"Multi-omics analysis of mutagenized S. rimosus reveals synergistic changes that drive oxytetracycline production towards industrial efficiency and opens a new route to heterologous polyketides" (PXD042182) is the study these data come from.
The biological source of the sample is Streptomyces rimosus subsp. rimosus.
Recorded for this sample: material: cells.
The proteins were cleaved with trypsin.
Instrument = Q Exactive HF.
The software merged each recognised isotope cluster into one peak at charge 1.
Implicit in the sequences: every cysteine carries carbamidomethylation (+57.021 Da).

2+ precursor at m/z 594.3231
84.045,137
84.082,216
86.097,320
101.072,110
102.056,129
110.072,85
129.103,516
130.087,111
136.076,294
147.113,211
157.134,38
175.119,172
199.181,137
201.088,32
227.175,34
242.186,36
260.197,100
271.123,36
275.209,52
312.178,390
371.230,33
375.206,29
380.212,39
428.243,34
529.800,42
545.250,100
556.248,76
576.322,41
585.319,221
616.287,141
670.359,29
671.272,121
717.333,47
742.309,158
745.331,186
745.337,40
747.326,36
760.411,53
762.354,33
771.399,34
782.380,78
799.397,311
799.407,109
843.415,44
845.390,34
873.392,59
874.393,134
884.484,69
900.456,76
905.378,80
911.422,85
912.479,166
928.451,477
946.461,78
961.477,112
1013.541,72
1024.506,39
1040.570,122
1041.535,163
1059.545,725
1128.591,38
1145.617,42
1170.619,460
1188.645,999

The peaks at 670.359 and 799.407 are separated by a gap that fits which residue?
Between the peaks lies a gap of 129.048, matching glutamate (E), for which the residue mass is 129.043.

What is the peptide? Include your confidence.
RRDEIEELK
Match probability: 99%

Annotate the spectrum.
84.045 = imm(E-H2O); 84.082 = imm(K-NH3); 86.097 = imm(L/I); 102.056 = imm(E); 129.103 = y(1)-H2O; 130.087 = y(1)-NH3; 147.113 = y(1); 242.186 = y(2)-H2O; 260.197 = y(2); 371.230 = y(3)-H2O; 585.319 = precursor-H2O++; 670.359 = b(5); 760.411 = y(6); 782.380 = b(6)-NH3; 799.407 = b(6); 900.456 = a(7); 911.422 = b(7)-NH3; 928.451 = b(7); 1013.541 = a(8); 1024.506 = b(8)-NH3; 1041.535 = b(8)

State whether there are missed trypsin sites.
Yes, 2: after R1 and R2.

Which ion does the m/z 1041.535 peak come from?
At m/z 1041.535 the ion is b(8), which denotes the first 8 residues (RRDEIEEL), charge 1+.